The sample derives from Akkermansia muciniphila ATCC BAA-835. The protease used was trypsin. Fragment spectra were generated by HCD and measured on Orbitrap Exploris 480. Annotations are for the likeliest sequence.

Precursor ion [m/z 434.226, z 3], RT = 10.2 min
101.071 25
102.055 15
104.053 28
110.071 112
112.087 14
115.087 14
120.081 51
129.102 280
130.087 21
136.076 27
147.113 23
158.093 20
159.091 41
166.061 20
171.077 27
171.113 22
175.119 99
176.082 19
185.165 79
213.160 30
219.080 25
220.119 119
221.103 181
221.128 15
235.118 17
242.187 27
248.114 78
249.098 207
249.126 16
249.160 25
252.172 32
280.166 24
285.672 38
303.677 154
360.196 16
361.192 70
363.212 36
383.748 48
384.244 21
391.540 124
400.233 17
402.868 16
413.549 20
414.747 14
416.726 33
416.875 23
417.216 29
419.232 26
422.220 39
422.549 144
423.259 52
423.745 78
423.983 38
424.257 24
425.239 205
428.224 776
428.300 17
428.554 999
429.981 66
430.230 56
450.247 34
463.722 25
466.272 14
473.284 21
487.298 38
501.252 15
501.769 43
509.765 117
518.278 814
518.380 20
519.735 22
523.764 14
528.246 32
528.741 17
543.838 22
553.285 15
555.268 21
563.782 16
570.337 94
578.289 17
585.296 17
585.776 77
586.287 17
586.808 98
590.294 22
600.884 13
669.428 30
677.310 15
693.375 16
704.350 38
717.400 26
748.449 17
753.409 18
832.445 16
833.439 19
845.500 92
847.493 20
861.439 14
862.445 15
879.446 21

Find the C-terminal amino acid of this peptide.
Arginine (R).

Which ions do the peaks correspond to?
175.12 (y1 +R), 450.25 (y3 +FQ), 303.68 (y4^2 +R), 361.19 (y5^2 +D), 425.24 (y6^2 +K), 518.28 (y7^2 +W), 586.81 (y8^2 +H), 391.54 (y8^3), 563.78 (b8^2), 158.09 (y1-NH3), 704.35 (y5-NH3), 832.45 (y6-NH3), 416.73 (y6-NH3^2), 509.77 (y7-NH3^2), 578.29 (y8-NH3^2), 248.11 (b2-H2O), 249.10 (b2-NH3), 677.31 (b5-H2O), 417.22 (b6-H2O^2), 555.27 (b8-NH3^2), 101.07 (a1), 428.22 (precursor-H2O^3), 428.55 (precursor-NH3^3), 400.23 (KDR internal), 110.07 (imm H), 112.09 (imm R-NH3), 120.08 (imm F), 159.09 (imm W)

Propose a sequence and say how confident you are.
  QHWKDRFQR | very high